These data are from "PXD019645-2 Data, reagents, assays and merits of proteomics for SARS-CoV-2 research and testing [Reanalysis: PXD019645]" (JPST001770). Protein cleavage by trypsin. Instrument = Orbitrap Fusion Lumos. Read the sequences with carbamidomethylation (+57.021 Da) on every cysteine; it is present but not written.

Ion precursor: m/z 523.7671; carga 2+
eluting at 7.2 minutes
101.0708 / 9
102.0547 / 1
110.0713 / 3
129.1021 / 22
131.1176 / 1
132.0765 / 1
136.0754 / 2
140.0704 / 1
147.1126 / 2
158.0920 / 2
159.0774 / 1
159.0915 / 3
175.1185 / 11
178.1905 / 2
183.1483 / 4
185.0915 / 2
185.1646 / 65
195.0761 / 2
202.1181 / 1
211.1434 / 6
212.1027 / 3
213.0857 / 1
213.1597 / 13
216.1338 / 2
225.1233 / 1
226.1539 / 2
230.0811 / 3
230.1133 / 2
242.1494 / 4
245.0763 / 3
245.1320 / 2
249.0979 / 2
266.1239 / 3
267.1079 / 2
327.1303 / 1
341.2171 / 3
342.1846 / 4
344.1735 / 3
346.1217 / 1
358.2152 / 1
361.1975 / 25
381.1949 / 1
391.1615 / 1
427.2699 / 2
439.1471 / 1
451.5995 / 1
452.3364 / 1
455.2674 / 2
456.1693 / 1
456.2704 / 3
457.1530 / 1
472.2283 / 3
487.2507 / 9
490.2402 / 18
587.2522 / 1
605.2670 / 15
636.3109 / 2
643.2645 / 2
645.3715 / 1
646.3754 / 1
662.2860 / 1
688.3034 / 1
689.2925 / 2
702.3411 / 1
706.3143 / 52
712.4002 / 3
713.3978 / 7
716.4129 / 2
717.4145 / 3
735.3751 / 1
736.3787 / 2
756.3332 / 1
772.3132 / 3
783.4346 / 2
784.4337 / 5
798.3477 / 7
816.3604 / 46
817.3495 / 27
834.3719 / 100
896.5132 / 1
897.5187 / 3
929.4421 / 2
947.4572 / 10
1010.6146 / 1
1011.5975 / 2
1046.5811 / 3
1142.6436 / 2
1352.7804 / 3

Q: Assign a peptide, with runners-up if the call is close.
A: VIQTDEWR
Match probability: 99%
Other possibilities: none

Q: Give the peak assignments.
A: 834.37 [y(6)], 185.16 [a(2)], 706.31 [y(5)], 816.36 [y(6)-H2O], 817.35 [y(6)-NH3], 361.20 [y(2)], 490.24 [y(3)], 605.27 [y(4)], 213.16 [b(2)], 175.12 [y(1)], 947.46 [y(7)], 101.07 [immonium Q], 242.15 [IQ internal], 212.10 [QT-H2O internal], 344.17 [y(2)-NH3], 472.23 [y(3)-H2O], 341.22 [b(3)], 159.09 [immonium W], 245.08 [DE internal], 929.44 [y(7)-H2O], 158.09 [y(1)-NH3], 689.29 [y(5)-NH3], 230.11 [QT internal], 587.25 [y(4)-H2O], 102.05 [immonium E], 688.30 [y(5)-H2O], 202.12 [QT-CO internal], 346.12 [TDE internal]
Further peaks fit a co-eluting peptide: SKPLMLIAPKPQDK, 3+, precursor 522.64. Ions: 147.11 [y(1)], 216.13 [b(2)], 487.25 [y(4)], 712.40 [y(6)], 783.43 [y(7)], 896.51 [y(8)]